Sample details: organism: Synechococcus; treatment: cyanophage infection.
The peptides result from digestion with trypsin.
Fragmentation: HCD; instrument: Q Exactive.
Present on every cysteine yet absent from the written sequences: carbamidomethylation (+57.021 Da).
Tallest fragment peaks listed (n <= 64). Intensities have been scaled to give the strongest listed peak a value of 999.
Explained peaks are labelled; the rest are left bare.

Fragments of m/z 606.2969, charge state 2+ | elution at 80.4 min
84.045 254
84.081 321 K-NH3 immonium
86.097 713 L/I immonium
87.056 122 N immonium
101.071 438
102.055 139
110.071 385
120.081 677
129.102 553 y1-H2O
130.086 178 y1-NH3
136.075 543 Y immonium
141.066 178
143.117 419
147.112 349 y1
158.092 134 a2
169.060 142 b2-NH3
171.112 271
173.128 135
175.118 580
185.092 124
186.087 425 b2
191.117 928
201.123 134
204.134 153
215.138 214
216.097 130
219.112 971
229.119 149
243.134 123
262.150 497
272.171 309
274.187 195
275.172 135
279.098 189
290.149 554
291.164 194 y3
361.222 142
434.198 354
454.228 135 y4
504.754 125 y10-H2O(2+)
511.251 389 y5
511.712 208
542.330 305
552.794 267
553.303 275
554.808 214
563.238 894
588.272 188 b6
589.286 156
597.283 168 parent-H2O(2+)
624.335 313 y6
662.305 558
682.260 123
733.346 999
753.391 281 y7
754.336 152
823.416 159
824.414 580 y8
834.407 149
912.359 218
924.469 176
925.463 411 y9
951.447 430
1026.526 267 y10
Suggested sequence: ANTTAQ[Deamidated]IGYGSK
Confidence: 0.99
Mods: deamidation on Q6; Molecular formula: C51H82N14O20; Theoretical neutral mass: 1210.5830 Da; Mass error: -3.1 ppm; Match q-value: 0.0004; Observed mass: 1210.579 Da; Stretches of unproven order: A1-N2, G10-S11